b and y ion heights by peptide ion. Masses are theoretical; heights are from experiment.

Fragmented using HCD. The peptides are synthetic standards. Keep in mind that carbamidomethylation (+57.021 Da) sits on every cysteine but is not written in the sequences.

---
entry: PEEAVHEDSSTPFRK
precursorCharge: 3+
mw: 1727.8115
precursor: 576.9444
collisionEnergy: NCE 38
mz: [147.113, 227.103, 274.171, 303.214, 332.158, 356.145, 396.680, 427.182, 450.282, 454.193, 497.709, 526.251, 547.335, 602.291, 648.383, 651.826, 663.310, 687.344, 735.415, 751.865, 816.387, 822.447, 907.379, 937.474, 1066.516, 1203.575]
intensity: [10, 67, 13, 9, 35, 37, 10, 55, 11, 24, 6, 30, 100, 78, 24, 9, 11, 7, 29, 14, 16, 84, 2, 87, 86, 35]
ann: ["y1", "b2", "y4²⁺", "y2", "b6²⁺", "b3", "b7²⁺", "b4", "y3", "b8²⁺", "b9²⁺", "b5", "y4", "y10²⁺", "y5", "y11²⁺", "b6", "y12²⁺", "y6", "y13²⁺", "y14²⁺", "y7", "b8", "y8", "y9", "y10"]

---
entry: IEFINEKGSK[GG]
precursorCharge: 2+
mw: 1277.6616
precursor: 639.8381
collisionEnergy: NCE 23
mz: [243.134, 261.156, 348.188, 390.202, 405.209, 503.286, 518.775, 533.304, 583.296, 617.329, 662.347, 746.372, 776.390, 874.467, 889.474, 931.488, 1018.520, 1036.542, 1165.585]
intensity: [81, 18, 6, 50, 7, 16, 78, 13, 32, 8, 17, 10, 89, 4, 43, 4, 21, 100, 10]
ann: ["b2", "y1", "y2", "b3", "y3", "b4", "y8²⁺", "y4", "y9²⁺", "b5", "y5", "b6", "y6", "b7", "y7", "b8", "b9", "y8", "y9"]

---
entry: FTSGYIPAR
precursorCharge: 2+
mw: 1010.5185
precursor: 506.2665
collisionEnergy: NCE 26
mz: [175.119, 249.123, 343.209, 382.208, 432.732, 456.293, 556.240, 619.356, 669.324, 676.378, 763.410, 864.457]
intensity: [2, 31, 25, 2, 4, 16, 3, 10, 1, 22, 100, 12]
ann: ["y1", "b2", "y3", "y7²⁺", "y8²⁺", "y4", "b5", "y5", "b6", "y6", "y7", "y8"]

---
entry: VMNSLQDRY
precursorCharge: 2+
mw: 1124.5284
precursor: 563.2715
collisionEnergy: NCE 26
mz: [182.081, 231.116, 338.182, 345.159, 432.191, 448.217, 453.209, 472.735, 513.737, 545.275, 581.268, 694.352, 781.384, 895.427, 1026.467]
intensity: [2, 28, 4, 8, 5, 8, 9, 2, 12, 3, 27, 17, 27, 100, 15]
ann: ["y1", "b2", "y2", "b3", "b4", "y7²⁺", "y3", "b8²⁺", "y8²⁺", "b5", "y4", "y5", "y6", "y7", "y8"]

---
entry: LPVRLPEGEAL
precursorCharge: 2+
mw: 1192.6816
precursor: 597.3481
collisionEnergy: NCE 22
mz: [132.102, 203.139, 211.144, 310.213, 332.182, 389.203, 431.761, 466.314, 496.282, 531.801, 540.806, 579.398, 615.298, 676.450, 728.383, 805.493, 862.515, 884.484, 983.552, 991.557, 1062.594, 1080.605]
intensity: [8, 25, 4, 2, 1, 3, 1, 5, 36, 100, 32, 13, 13, 1, 4, 8, 4, 5, 8, 32, 15, 6]
ann: ["y1", "y2", "b2", "b3", "y3", "y4", "b8²⁺", "b4", "b9²⁺", "b10²⁺", "y10²⁺", "b5", "y6", "b6", "y7", "b7", "b8", "y8", "y9", "b9", "b10", "y10"]

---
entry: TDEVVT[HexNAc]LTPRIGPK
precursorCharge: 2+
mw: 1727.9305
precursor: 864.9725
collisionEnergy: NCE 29
mz: [217.082, 346.124, 445.193, 544.261, 667.425, 768.473, 881.557, 1185.684, 1284.752]
intensity: [27, 68, 94, 32, 100, 100, 60, 27, 7]
ann: ["b2", "b3", "b4", "b5", "y6", "y7", "y8", "y9", "y10"]

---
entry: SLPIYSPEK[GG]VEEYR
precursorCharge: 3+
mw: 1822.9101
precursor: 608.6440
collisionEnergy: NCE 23
mz: [201.123, 338.182, 467.225, 469.241, 582.288, 596.267, 625.804, 695.336, 707.336, 763.878, 812.404, 1163.569, 1250.601]
intensity: [19, 6, 4, 6, 11, 15, 6, 9, 24, 6, 100, 4, 4]
ann: ["b2", "y2", "y3", "y6²⁺", "y8²⁺", "y4", "y9²⁺", "y5", "y10²⁺", "y11²⁺", "y12²⁺", "y8", "y9"]

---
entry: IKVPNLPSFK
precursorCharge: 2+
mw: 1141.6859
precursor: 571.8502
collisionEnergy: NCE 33
mz: [147.113, 242.186, 294.181, 341.255, 401.727, 478.266, 515.308, 591.350, 705.393, 802.446, 901.514]
intensity: [12, 30, 4, 29, 8, 38, 4, 6, 6, 100, 31]
ann: ["y1", "b2", "y2", "b3", "y7²⁺", "y4", "y9²⁺", "y5", "y6", "y7", "y8"]

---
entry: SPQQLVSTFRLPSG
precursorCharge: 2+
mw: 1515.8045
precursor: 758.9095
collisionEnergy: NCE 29
mz: [185.092, 260.124, 313.151, 373.208, 441.209, 529.309, 554.293, 572.809, 629.351, 653.362, 666.867, 676.378, 677.878, 715.394, 721.394, 740.394, 777.425, 864.457, 963.526, 1076.610, 1144.611, 1204.668, 1257.695, 1332.727]
intensity: [15, 34, 10, 8, 37, 11, 32, 8, 7, 15, 3, 15, 2, 14, 3, 2, 20, 100, 86, 53, 7, 32, 15, 14]
ann: ["b2", "y3", "b3", "y4", "b4", "y5", "b5", "b10²⁺", "b11²⁺", "b6", "y12²⁺", "y6", "b12²⁺", "y13²⁺", "b13²⁺", "b7", "y7", "y8", "y9", "y10", "b10", "y11", "b11", "y12"]

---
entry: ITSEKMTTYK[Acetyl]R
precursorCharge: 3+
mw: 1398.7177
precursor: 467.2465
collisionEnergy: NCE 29
mz: [175.119, 215.139, 345.224, 485.263, 508.288, 549.784, 593.300, 609.336, 613.310, 643.824, 710.383, 841.424, 969.519, 1098.561]
intensity: [7, 16, 7, 31, 15, 8, 59, 22, 3, 100, 51, 57, 11, 3]
ann: ["y1", "b2", "y2", "y7²⁺", "y3", "y8²⁺", "y9²⁺", "y4", "b10²⁺", "y10²⁺", "y5", "y6", "y7", "y8"]

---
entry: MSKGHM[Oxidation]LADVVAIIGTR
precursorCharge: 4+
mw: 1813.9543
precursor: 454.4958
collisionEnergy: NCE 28
mz: [175.119, 219.080, 223.640, 276.167, 280.182, 333.188, 401.191, 436.710, 446.272, 494.223, 543.757, 559.356, 593.291, 628.810, 630.393, 685.352, 872.412, 987.439, 1086.507, 1256.613]
intensity: [10, 4, 9, 5, 3, 88, 1, 5, 100, 51, 77, 28, 36, 31, 31, 2, 2, 6, 6, 3]
ann: ["y1", "b2", "y4²⁺", "y2", "y5²⁺", "y3", "b7²⁺", "b8²⁺", "y4", "b9²⁺", "b10²⁺", "y5", "b11²⁺", "b12²⁺", "y6", "b13²⁺", "b8", "b9", "b10", "b12"]